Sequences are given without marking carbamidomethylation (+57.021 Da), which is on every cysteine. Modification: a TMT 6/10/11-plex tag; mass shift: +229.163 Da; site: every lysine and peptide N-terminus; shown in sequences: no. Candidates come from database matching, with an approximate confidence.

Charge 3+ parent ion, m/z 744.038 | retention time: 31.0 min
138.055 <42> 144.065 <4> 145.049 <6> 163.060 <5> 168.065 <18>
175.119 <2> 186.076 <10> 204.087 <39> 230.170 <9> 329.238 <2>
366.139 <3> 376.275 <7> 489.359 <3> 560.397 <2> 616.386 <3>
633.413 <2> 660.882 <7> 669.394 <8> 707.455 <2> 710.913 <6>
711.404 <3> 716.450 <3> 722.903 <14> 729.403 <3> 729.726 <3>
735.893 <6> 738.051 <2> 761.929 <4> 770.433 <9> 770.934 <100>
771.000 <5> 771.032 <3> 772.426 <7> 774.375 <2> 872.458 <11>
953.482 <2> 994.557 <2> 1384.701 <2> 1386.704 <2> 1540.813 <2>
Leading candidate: N[+892.3172]GTEFAIK (prob. 90%)
Molecular formula: C89[13C]8H158N14[15N]2O42
Calculated monoisotopic mass: 2229.0929 Da
Bonds covered: 3 of 7
From protein: Cathepsin D (catD, A0A2S1TY87)
Residues: 119-126
Order taken from the database: N1-F5
Ion assignments: 138.055 is HexNAc fragment oxonium | 144.065 is HexNAc fragment oxonium | 168.065 is HexNAc-2H2O oxonium | 186.076 is HexNAc-H2O oxonium | 204.087 is HexNAc oxonium | 230.170 is whole tag | 366.139 is HexHexNAc oxonium | 376.275 is y1 | 489.359 is y2 | 560.397 is y3 | 669.394 is Y0 2+ | 770.934 is Y1 2+

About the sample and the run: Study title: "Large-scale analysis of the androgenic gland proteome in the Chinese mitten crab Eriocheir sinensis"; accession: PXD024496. The sample analysed here came from Eriocheir sinensis. Digestion protease: trypsin. Instrument: Q Exactive HF (fragmentation by HCD).